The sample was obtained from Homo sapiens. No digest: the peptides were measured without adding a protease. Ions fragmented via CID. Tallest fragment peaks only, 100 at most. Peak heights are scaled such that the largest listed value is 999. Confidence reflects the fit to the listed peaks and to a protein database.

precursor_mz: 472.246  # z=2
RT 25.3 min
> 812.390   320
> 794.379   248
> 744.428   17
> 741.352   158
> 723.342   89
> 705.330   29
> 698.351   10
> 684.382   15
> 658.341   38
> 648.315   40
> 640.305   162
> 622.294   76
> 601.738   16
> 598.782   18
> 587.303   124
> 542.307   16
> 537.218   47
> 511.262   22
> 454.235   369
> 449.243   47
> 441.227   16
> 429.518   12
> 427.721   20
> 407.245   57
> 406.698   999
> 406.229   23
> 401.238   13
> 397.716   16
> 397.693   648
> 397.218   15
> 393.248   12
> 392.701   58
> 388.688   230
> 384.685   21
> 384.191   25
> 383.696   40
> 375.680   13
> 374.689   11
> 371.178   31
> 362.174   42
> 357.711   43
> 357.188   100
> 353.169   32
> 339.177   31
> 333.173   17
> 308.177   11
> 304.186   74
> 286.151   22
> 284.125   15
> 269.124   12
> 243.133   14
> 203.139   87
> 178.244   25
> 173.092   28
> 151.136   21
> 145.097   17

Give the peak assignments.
{"y2+": 203.139, "y3+": 304.186, "y6+": 587.303, "y7+": 658.341, "b2+": 286.151, "b3+": 357.188, "b5+": 511.262, "b6+": 640.305, "b7+": 741.352, "b7++": 371.178, "b8+": 812.390, "b8++": 406.698, "b2-NH3+": 269.124, "b3-H2O+": 339.177, "b6-H2O+": 622.294, "b7-H2O+": 723.342, "b7-H2O++": 362.174, "b8-H2O+": 794.379, "b8-H2O++": 397.693, "int. TA-CO": 145.097, "int. TA": 173.092, "int. PGE": 284.125}

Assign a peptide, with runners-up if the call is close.
1) ERAPGETAL | 99%